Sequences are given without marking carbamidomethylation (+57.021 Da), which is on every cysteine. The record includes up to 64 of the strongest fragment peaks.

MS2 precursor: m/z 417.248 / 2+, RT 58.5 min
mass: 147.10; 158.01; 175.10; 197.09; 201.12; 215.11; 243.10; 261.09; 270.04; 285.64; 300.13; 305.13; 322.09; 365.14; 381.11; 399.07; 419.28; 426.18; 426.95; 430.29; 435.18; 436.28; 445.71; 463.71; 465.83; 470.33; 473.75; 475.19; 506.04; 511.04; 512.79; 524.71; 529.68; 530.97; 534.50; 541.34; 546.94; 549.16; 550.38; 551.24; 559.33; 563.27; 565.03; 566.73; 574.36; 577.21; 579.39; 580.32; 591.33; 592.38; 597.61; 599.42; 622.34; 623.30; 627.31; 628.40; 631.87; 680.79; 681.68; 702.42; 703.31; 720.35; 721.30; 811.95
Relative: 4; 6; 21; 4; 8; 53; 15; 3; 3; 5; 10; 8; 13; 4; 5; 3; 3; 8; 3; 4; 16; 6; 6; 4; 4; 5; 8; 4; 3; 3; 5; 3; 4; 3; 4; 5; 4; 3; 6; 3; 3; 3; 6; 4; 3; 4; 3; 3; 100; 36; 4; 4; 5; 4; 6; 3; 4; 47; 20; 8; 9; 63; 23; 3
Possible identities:
1. IEGVLFR, probability 99%
Mods: none
Molecular formula: C39H64N10O10
Monoisotopic mass: 832.4807 Da
Matched intensity: 61%
Cleavages seen: 6 of 6
Protein match: DAK2 domain fusion protein YloV (HMPREF0389_00868, D6GQ93)
Protein's organism: Filifactor alocis
Measured neutral mass: 832.481 Da
Order taken from the database: none
Peak identities: y(1) (175.10), y(2) (322.09), y(3) (435.18), y(5) (591.33), y(6) (720.35), b(2) (243.10), b(3) (300.13), y(1)-NH3 (158.01), y(2)-NH3 (305.13), y(6)-H2O (702.42), y(6)-NH3 (703.31), b(4)-H2O (381.11), a(2) (215.11), y(3) isotope (436.28), y(5) isotope (592.38), y(6) isotope (721.30)

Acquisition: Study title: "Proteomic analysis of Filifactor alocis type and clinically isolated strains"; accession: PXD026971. Taxon: Filifactor alocis. The digest was prepared with trypsin. Mass spectrometer: Orbitrap Fusion. Fragmentation method: HCD. Fragment masses are of low resolution, good to about 0.5 m/z.